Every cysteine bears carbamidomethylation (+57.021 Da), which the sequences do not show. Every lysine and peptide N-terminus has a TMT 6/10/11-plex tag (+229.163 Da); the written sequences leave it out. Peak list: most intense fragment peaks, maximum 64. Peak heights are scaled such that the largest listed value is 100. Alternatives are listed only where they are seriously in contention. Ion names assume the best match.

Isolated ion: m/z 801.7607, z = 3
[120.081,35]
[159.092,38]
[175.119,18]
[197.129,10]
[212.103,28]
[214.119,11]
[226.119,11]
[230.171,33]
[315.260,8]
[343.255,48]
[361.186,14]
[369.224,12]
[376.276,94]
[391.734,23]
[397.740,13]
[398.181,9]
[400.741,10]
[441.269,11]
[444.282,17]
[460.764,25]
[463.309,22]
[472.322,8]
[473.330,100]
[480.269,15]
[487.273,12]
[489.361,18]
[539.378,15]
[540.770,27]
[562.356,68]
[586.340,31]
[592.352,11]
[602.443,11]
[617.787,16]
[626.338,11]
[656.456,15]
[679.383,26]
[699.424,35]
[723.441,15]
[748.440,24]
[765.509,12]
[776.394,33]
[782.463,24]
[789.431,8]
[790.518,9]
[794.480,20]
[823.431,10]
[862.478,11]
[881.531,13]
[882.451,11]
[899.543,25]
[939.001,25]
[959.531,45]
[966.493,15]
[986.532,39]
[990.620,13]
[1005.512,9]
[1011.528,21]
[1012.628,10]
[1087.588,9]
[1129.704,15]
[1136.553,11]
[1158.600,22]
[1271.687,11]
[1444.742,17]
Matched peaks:
376.276 → y1
562.356 → y2
748.440 → y3
862.478 → y4
959.531 → y5
480.269 → y5^2
487.273 → b3
586.340 → b4
699.424 → b5
899.543 → b7
1012.628 → b8
1444.742 → b12
782.463 → b6-H2O
881.531 → b7-H2O
398.181 → internal PNW
159.092 → imm W
230.171 → whole tag
Candidates, best first:
- AGEVITVLDDSDPNWWK: 99%
Error: +3.3 ppm
Matched intensity: 36%
Bond coverage: 10 of 16
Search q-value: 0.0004
Species: Rattus norvegicus
Observed mass: 2402.260 Da
Residues whose order the peaks leave open: A1-E3, T6-V7, D9-D12

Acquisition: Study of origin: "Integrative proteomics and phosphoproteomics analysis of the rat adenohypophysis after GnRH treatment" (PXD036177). Source species: Rattus norvegicus. Sample conditions: material: adenohypophysis; multiplexed conditions: negative control and GnRH (gonadorelin) treated. Proteins were digested with trypsin. The spectra come from Q Exactive HF, and fragmentation was by HCD.